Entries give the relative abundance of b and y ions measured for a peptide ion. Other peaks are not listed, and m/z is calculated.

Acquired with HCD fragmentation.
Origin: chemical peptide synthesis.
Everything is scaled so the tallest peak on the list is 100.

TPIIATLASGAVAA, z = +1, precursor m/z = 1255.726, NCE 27
312.192 22 b3
425.276 26 b4
496.313 68 b5
597.361 35 b6
710.445 60 b7
781.482 68 b8
868.514 23 b9
925.535 47 b10
996.572 100 b11
1095.641 56 b12

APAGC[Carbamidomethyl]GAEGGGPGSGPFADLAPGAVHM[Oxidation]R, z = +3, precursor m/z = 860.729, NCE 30
169.097 20 b2
175.119 14 y1
230.110 4 y3^2
240.134 14 b3
297.156 8 b4
315.163 6 y5^2
392.200 52 y7^2
427.719 12 y8^2
459.213 12 y3
558.282 6 y4
585.245 7 b7
629.319 4 y5
686.340 13 y6
714.288 16 b8
727.864 4 y14^2
783.393 100 y7
828.331 9 b10
848.417 7 y17^2
854.430 33 y8
885.352 27 b11
967.514 17 y9
1082.541 17 y10
1126.458 16 b14
1153.578 9 y11
1183.480 21 b15

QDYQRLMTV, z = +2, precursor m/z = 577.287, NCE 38
118.086 41 y1
219.134 100 y2
244.093 33 b2
346.162 7 b5^2
407.156 20 b3
518.748 28 b8^2
619.360 41 y5
691.316 34 b5
747.418 53 y6
804.400 18 b6
910.482 99 y7
935.440 12 b7
1025.508 54 y8

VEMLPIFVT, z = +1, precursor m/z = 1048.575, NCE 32
229.118 100 b2
360.159 93 b3
366.202 16 y3
473.243 19 b4
479.286 2 y4
570.296 27 b5
576.339 63 y5
683.380 6 b6
689.423 4 y6
830.448 8 b7
929.516 3 b8

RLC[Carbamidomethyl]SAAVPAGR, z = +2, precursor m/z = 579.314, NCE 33
175.119 100 y1
400.230 24 y4
517.255 14 b4
641.373 10 y7
659.329 21 b6
728.405 17 y8
758.398 85 b7
888.436 17 y9
926.488 17 b9
983.509 21 b10
1001.520 30 y10

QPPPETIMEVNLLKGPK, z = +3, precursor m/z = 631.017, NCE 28
147.113 1 y1
226.119 1 b2
244.166 1 y2
301.187 7 y3
385.250 3 y7^2
429.282 3 y4
434.784 4 y8^2
499.306 2 y9^2
542.366 6 y5
564.826 5 y10^2
621.368 1 y11^2
655.450 4 y6
671.892 4 y12^2
736.413 2 y13^2
769.493 13 y7
784.939 32 y14^2
824.442 4 b15^2
833.466 100 y15^2
868.561 6 y8
997.604 6 y9
1128.645 5 y10
1241.729 1 y11
1342.776 1 y12

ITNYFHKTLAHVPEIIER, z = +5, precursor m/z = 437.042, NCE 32
175.119 54 y1
209.126 7 y3^2
215.139 22 b2
265.668 3 y4^2
304.162 100 y2
329.182 4 b3
378.716 12 y6^2
417.246 93 y3
428.250 2 y7^2
492.245 4 b4
530.330 17 y4
618.340 4 y15^3
639.314 2 b5
656.355 4 y16^3
659.372 7 y5
663.851 18 b11^2
713.385 17 b12^2
756.425 28 y6
776.373 3 b6
826.433 10 b14^2

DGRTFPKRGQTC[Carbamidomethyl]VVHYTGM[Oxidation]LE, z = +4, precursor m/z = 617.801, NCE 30
148.060 100 y1
261.145 19 y2
580.630 16 b15^3
634.985 9 b16^3
668.667 7 b17^3
674.326 7 b6
687.674 72 b18^3
736.686 99 b19^3
774.381 17 b20^3
801.912 12 b14^2
802.421 14 b7
870.442 10 b15^2

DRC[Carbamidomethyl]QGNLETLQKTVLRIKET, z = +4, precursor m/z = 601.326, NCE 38
120.066 30 y1
216.134 3 y5^3
249.108 3 y2
272.135 13 b2
280.616 3 b4^2
309.127 9 b5^2
366.148 15 b6^2
377.203 9 y3
405.919 1 y10^3
422.690 20 b7^2
429.774 1 y7^2
432.166 14 b3
443.614 5 y11^3
477.296 8 y12^3
480.298 4 y8^2
487.211 2 b8^2
490.287 3 y4
537.735 3 b9^2
544.345 16 y9^2
558.005 2 y14^3
560.225 25 b4
608.375 15 y10^2
617.246 42 b5
646.388 14 y5
664.917 13 y11^2
715.440 27 y12^2
718.732 2 b18^3
731.289 100 b6
759.472 20 y6
779.962 20 y13^2
836.504 7 y14^2
844.373 24 b7
858.541 25 y7
959.588 46 y8
973.416 11 b8
1074.463 4 b9
1087.683 24 y9
1215.742 8 y10

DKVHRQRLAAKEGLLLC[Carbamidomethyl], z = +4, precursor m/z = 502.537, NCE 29
179.048 100 y1
244.129 1 b2
292.133 14 y2
460.762 1 b7^2
478.276 2 b12^3
497.283 2 b13^3
509.964 1 y13^3
517.304 1 b8^2
534.978 21 b14^3
552.823 1 b9^2
555.651 1 y14^3
572.672 55 b15^3
588.341 3 b10^2
588.674 4 y15^3
610.367 36 b16^3
652.389 10 b11^2
716.910 8 b12^2
745.421 4 b13^2
801.963 15 b14^2
858.505 18 b15^2